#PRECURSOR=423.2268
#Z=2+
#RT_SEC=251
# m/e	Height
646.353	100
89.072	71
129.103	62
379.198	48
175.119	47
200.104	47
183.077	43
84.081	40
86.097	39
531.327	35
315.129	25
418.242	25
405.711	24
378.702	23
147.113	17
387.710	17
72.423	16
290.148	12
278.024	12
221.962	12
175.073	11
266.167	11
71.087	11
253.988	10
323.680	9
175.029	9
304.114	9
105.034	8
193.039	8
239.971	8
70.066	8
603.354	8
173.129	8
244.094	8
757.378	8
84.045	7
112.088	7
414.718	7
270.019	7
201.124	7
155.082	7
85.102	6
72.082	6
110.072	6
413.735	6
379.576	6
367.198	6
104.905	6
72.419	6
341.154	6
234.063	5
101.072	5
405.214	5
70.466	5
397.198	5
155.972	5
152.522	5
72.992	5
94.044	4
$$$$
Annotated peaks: 84.05 Imm-Q-NH3 | 84.08 Imm-K-NH3 | 86.10 Imm-L/I | 101.07 Imm-Q | 112.09 Imm-R-NH3 | 175.12 y1 | 183.08 b2-NH3 | 200.10 b2 | 244.09 QD internal | 266.17 y4^2+ | 290.15 y2 | 315.13 b3 | 323.68 y5^2+ | 378.70 y6-H2O^2+ | 379.20 y6-NH3^2+ | 387.71 y6^2+ | 414.72 prec-NH3^2+ | 418.24 y3 | 531.33 y4 | 646.35 y5 | 757.38 y6-NH3
Top candidate: AQDLKDR (prob. 0.99)
Modifications: none
Formula: C34H60N12O13
Calculated mass: 844.4403 Da
Precursor mass error: -1.5 ppm
Intensity explained: 57%
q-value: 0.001

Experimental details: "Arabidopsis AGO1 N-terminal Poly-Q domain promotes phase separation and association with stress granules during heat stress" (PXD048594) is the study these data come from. Sampled organism(s): Arabidopsis thaliana. Sample conditions: material: seedlings, GFP immunoprecipitate. Digestion: trypsin. Data acquired on Q Exactive Plus.